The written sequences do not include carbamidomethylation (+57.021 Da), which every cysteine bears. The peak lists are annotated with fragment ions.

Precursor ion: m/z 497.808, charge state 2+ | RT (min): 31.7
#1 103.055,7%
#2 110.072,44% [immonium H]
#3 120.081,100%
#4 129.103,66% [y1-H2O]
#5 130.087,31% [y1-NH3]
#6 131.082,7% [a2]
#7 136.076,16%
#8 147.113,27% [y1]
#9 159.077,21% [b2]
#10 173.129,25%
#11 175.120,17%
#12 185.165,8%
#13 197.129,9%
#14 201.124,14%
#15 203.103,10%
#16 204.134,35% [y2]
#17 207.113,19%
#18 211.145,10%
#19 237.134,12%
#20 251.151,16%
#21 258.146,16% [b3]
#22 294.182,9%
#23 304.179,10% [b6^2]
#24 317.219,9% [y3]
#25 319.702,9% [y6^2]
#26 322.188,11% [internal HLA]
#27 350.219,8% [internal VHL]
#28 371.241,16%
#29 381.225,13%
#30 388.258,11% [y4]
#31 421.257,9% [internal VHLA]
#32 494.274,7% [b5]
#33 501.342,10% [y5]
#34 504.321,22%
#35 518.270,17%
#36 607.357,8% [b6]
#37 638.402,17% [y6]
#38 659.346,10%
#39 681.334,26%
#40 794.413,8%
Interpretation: TGVVHLAIGK, probability 99%
Mods: none
Molecular formula: C45H79N13O12
Cleavages seen: 8 of 9
Protein match: Large ribosomal subunit protein uL1 (rplA, A0AA87NLR8)
Location: 164-173
Precursor neutral mass: 993.601 Da
Residues whose order the peaks leave open: T1-G2

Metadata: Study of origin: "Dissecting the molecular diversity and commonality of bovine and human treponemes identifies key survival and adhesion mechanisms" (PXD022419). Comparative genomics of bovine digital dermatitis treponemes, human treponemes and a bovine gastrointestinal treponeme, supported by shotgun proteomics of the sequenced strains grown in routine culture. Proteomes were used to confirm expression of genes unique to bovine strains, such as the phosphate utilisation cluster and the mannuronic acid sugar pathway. Proteolysis: trypsin. Tandem mass spectra were obtained on Q Exactive.